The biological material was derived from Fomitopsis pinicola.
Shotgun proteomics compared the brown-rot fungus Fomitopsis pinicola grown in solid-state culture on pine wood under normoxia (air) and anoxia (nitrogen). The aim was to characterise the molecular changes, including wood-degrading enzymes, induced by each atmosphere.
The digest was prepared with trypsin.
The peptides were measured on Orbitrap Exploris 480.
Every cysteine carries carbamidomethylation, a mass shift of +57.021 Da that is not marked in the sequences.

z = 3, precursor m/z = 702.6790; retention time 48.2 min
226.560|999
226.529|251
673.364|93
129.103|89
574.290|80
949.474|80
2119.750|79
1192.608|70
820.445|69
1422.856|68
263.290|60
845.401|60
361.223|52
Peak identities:
574.290	y5
673.364	y6
820.445	y7
949.474	y8
Call: DGTQNTNALNKEFVDNAVR
Certainty: toss-up, 60%
Competing matches: other - toss-up, 40%
Precursor neutral mass: 2105.015 Da